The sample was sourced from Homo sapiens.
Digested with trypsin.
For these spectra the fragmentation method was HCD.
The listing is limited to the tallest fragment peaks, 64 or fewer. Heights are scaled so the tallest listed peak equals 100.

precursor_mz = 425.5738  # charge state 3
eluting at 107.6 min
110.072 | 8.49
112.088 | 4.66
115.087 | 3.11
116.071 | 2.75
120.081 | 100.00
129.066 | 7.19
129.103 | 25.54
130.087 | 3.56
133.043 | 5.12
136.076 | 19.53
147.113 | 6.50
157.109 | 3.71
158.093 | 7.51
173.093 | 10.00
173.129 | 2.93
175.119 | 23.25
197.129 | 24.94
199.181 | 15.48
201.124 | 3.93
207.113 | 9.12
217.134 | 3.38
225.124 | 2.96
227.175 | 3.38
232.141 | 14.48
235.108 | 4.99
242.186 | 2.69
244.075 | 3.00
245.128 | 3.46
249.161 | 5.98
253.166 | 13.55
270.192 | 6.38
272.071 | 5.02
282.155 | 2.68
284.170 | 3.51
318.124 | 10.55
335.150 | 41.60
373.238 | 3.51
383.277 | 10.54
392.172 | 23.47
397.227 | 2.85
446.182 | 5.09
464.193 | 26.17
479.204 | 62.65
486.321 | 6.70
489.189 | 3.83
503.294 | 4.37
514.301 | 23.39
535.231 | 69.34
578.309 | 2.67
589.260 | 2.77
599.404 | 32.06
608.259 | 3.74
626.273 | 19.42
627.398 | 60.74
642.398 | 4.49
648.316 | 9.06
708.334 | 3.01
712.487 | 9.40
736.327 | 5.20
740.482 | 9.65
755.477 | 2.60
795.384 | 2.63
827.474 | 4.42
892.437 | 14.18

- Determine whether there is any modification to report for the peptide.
  Yes, it bears carbamidomethylation on C9.

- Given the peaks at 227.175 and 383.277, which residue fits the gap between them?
  The residue mass of arginine (R) is 156.101, which matches the gap of 156.102.

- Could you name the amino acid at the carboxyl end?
  That is arginine (R).

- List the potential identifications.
  - IIRPFIAEC[Carbamidomethyl]R (0.99)

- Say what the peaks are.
  y1 = 175.119 | y2 = 335.150 | y3 = 464.193 | y4 = 535.231 | y5 = 648.316 | y6 = 795.384 | y7 = 892.437 | b2 = 227.175 | b3 = 383.277 | b5 = 627.398 | b6 = 740.482 | y1-H2O = 157.109 | y1-NH3 = 158.093 | y2-NH3 = 318.124 | y3-H2O = 446.182 | a2 = 199.181 | a5 = 599.404 | a6 = 712.487 | internal PF-CO = 217.134 | internal PF = 245.128 | internal IR = 270.192 | imm(R-NH3) = 112.088 | imm(F) = 120.081 | imm(C(cam)) = 133.043